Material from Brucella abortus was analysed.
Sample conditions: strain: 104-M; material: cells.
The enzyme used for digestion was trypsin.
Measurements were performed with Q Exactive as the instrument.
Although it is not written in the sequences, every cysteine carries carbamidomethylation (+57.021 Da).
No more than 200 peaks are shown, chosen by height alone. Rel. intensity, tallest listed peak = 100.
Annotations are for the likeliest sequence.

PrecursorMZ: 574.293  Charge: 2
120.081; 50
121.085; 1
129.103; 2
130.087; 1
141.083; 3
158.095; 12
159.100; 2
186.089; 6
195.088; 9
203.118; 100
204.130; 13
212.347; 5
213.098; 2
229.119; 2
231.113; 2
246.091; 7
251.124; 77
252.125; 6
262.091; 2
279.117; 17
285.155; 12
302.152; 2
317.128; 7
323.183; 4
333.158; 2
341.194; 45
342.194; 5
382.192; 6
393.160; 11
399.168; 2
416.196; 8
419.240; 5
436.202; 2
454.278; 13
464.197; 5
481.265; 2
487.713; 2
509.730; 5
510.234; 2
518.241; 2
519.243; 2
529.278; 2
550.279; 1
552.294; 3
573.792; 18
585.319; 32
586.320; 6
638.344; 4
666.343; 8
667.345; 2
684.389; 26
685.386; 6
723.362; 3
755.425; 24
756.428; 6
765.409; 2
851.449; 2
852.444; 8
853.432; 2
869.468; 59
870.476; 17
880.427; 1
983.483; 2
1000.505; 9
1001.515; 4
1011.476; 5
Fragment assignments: [(341.194, "y(3)"), (454.278, "y(4)"), (585.319, "y(5)"), (684.389, "y(6)"), (755.425, "y(7)"), (869.468, "y(8)"), (1000.505, "y(9)"), (279.117, "b(2)"), (393.160, "b(3)"), (464.197, "b(4)"), (129.103, "y(1)-H2O"), (130.087, "y(1)-NH3"), (323.183, "y(3)-H2O"), (852.444, "y(8)-NH3"), (983.483, "y(9)-NH3"), (251.124, "a(2)"), (436.202, "a(4)"), (186.089, "internal NA"), (195.088, "internal HG"), (246.091, "internal MN"), (285.155, "internal NAV"), (302.152, "internal AVM"), (317.128, "internal MNA"), (382.192, "internal MLH"), (416.196, "internal MNAV"), (120.081, "immonium F"), (121.085, "immonium F 13C"), (252.125, "a(2) 13C"), (342.194, "y(3) 13C"), (586.320, "y(5) 13C"), (685.386, "y(6) 13C"), (756.428, "y(7) 13C"), (870.476, "y(8) 13C"), (1001.515, "y(9) 13C")]
Possible peptides:
- FMNAVMLHGK, confident
Modified residues: none
Elemental formula: C51H82N14O12S2
Share of listed intensity explained: 69%
Bonds covered: 7 of 9
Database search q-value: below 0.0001
Protein match: Small ribosomal subunit protein uS7 (rpsG, Q57CQ4)
Order taken from the database: H8-K10